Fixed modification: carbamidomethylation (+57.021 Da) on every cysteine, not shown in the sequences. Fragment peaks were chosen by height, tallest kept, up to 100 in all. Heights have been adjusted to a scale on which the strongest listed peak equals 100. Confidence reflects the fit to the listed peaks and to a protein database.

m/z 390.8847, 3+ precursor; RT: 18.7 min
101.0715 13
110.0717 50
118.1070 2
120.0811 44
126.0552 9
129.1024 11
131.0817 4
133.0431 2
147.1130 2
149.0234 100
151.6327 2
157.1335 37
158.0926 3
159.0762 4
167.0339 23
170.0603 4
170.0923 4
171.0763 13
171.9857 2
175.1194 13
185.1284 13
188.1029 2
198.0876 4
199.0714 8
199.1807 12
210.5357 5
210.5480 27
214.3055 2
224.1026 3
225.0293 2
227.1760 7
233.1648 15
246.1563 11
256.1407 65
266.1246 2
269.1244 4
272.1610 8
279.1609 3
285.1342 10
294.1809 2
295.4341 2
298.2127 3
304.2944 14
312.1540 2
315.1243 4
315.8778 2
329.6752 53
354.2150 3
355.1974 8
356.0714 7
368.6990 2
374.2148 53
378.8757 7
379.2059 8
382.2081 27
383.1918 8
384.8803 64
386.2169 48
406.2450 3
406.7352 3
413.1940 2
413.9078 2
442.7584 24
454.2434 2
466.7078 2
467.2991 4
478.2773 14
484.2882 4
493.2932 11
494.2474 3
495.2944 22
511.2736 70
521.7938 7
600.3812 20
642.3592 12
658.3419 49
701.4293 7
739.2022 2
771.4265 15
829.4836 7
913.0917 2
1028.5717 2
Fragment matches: 101.0715 -> a1, 110.0717 -> immonium H, 120.0811 -> immonium F, 131.0817 -> SA-CO internal, 157.1335 -> AL-CO internal, 158.0926 -> y1-NH3, 159.0762 -> SA internal, 175.1194 -> y1, 185.1284 -> AL internal, 188.1029 -> a2, 198.0876 -> b2-H2O, 199.0714 -> b2-NH3, 199.1807 -> LL-CO internal, 227.1760 -> LL internal, 246.1563 -> y2, 256.1407 -> y4^2+, 266.1246 -> HQ internal, 269.1244 -> b3-H2O, 272.1610 -> SAL internal, 285.1342 -> FH internal, 298.2127 -> ALL internal, 329.6752 -> y5^2+, 374.2148 -> y3, 382.2081 -> b4-H2O, 383.1918 -> b4-NH3, 384.8803 -> p-H2O^3+, 386.2169 -> y6^2+, 413.1940 -> FHQ internal, 442.7584 -> y7^2+, 454.2434 -> b8-H2O^2+, 478.2773 -> y8^2+, 494.2474 -> y4-NH3, 495.2944 -> b5-H2O, 511.2736 -> y4, 521.7938 -> y9^2+, 642.3592 -> b6-H2O, 658.3419 -> y5, 771.4265 -> y6
Top hit: QSALLFHQAR (near certain)
Mods: none
Elemental formula: C52H83N17O14
Calculated monoisotopic mass: 1169.6305 Da
Error: +1.5 ppm
Matched intensity: 68%
From protein: Zinc finger protein 672 (ZNF672, Q499Z4)
Location: 139-148

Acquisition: The sample was prepared from Homo sapiens. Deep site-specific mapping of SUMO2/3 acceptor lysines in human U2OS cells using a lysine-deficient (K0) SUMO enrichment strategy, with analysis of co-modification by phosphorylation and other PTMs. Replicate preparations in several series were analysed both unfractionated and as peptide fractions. Experimental condition: strain: U2OS; material: cells; method: Q Exactive HF; fraction: F6. Digested with trypsin. The fragmentation method was HCD.